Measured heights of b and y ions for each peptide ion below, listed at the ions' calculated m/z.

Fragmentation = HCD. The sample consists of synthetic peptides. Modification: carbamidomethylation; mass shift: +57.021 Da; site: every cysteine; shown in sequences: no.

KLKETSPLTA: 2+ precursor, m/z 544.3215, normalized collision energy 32
mz=959.541 | y=91 | id=y9
mz=897.540 | y=762 | id=b8
mz=846.457 | y=80 | id=y8
mz=784.456 | y=80 | id=b7
mz=687.404 | y=398 | id=b6
mz=600.372 | y=80 | id=b5
mz=499.798 | y=114 | id=b9^2
mz=499.324 | y=68 | id=b4
mz=449.274 | y=227 | id=b8^2
mz=401.239 | y=114 | id=y4
mz=392.732 | y=443 | id=b7^2
mz=370.281 | y=57 | id=b3
mz=242.186 | y=136 | id=b2
mz=191.103 | y=1000 | id=y2

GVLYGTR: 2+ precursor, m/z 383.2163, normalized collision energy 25
mz=609.336 | y=1000 | id=y5
mz=496.251 | y=1000 | id=y4
mz=333.188 | y=660 | id=y3
mz=305.171 | y=160 | id=y5^2
mz=276.167 | y=20 | id=y2
mz=270.181 | y=130 | id=b3
mz=175.119 | y=50 | id=y1
mz=157.097 | y=300 | id=b2

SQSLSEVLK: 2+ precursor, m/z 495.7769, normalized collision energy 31
mz=775.456 | y=1000 | id=y7
mz=688.424 | y=190 | id=y6
mz=575.340 | y=260 | id=y5
mz=488.308 | y=40 | id=y4
mz=359.265 | y=90 | id=y3
mz=303.130 | y=70 | id=b3
mz=260.197 | y=140 | id=y2
mz=216.098 | y=460 | id=b2
mz=147.113 | y=100 | id=y1

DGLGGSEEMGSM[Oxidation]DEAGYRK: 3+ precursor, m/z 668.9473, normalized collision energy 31
mz=1260.535 | y=60 | id=y11
mz=1129.494 | y=80 | id=y10
mz=1072.473 | y=30 | id=y9
mz=916.893 | y=30 | id=y17^2
mz=860.351 | y=1000 | id=y16^2
mz=838.405 | y=110 | id=y7
mz=831.840 | y=200 | id=y15^2
mz=803.330 | y=60 | id=y14^2
mz=759.814 | y=60 | id=y13^2
mz=723.378 | y=110 | id=y6
mz=695.292 | y=120 | id=y12^2
mz=630.771 | y=110 | id=y11^2
mz=594.336 | y=110 | id=y5
mz=565.251 | y=50 | id=y10^2
mz=523.299 | y=100 | id=y4
mz=343.161 | y=30 | id=b4
mz=303.214 | y=30 | id=y2
mz=286.140 | y=110 | id=b3
mz=173.056 | y=100 | id=b2
mz=147.113 | y=80 | id=y1

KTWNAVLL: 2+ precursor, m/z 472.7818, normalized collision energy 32
mz=813.462 | y=320 | id=b7
mz=700.378 | y=1000 | id=b6
mz=601.309 | y=950 | id=b5
mz=530.272 | y=220 | id=b4
mz=416.229 | y=40 | id=b3
mz=301.158 | y=80 | id=b5^2
mz=265.640 | y=60 | id=b4^2
mz=245.186 | y=800 | id=y2
mz=132.102 | y=810 | id=y1

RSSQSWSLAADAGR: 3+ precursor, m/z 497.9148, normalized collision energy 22
mz=932.458 | y=190 | id=b8
mz=819.374 | y=390 | id=b7
mz=760.395 | y=400 | id=y8
mz=732.342 | y=210 | id=b6
mz=673.363 | y=340 | id=y7
mz=624.802 | y=30 | id=y12^2
mz=560.279 | y=1000 | id=y6
mz=546.263 | y=220 | id=b5
mz=502.251 | y=130 | id=b9^2
mz=489.242 | y=900 | id=y5
mz=466.733 | y=30 | id=b8^2
mz=459.231 | y=50 | id=b4
mz=418.204 | y=360 | id=y4
mz=410.191 | y=130 | id=b7^2
mz=366.675 | y=140 | id=b6^2
mz=337.185 | y=110 | id=y7^2
mz=303.178 | y=160 | id=y3
mz=280.643 | y=50 | id=y6^2

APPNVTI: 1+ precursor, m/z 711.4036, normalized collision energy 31
mz=640.366 | y=130 | id=y6
mz=580.309 | y=130 | id=b6
mz=543.314 | y=1000 | id=y5
mz=479.261 | y=470 | id=b5
mz=380.193 | y=200 | id=b4
mz=332.218 | y=50 | id=y3
mz=266.150 | y=60 | id=b3
mz=233.150 | y=50 | id=y2
mz=169.097 | y=190 | id=b2

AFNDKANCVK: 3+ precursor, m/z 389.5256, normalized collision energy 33
mz=948.457 | y=58 | id=y8
mz=834.414 | y=261 | id=y7
mz=719.387 | y=348 | id=y6
mz=591.292 | y=1000 | id=y5
mz=576.278 | y=58 | id=b5
mz=548.266 | y=145 | id=y9^2
mz=520.255 | y=420 | id=y4
mz=474.732 | y=493 | id=y8^2
mz=417.711 | y=319 | id=y7^2
mz=406.212 | y=275 | id=y3
mz=360.197 | y=275 | id=y6^2
mz=246.181 | y=232 | id=y2
mz=219.113 | y=217 | id=b2
mz=147.113 | y=783 | id=y1

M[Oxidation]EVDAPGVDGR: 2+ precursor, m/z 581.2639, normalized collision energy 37
mz=1014.485 | y=60 | id=y10
mz=885.442 | y=320 | id=y9
mz=786.374 | y=690 | id=y8
mz=671.347 | y=840 | id=y7
mz=600.310 | y=1000 | id=y6
mz=562.218 | y=10 | id=b5
mz=503.257 | y=140 | id=y5
mz=491.181 | y=100 | id=b4
mz=446.236 | y=30 | id=y4
mz=443.225 | y=20 | id=y9^2
mz=376.154 | y=300 | id=b3
mz=347.167 | y=100 | id=y3
mz=300.659 | y=110 | id=y6^2
mz=277.085 | y=430 | id=b2
mz=232.140 | y=730 | id=y2
mz=175.119 | y=80 | id=y1

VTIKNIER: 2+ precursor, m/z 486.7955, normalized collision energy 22
mz=873.515 | y=110 | id=y7
mz=798.472 | y=160 | id=b7
mz=772.468 | y=590 | id=y6
mz=669.429 | y=40 | id=b6
mz=659.383 | y=720 | id=y5
mz=556.345 | y=20 | id=b5
mz=531.289 | y=720 | id=y4
mz=437.261 | y=1000 | id=y7^2
mz=417.246 | y=70 | id=y3
mz=386.737 | y=840 | id=y6^2
mz=330.195 | y=200 | id=y5^2
mz=304.162 | y=40 | id=y2
mz=201.123 | y=310 | id=b2
mz=175.119 | y=240 | id=y1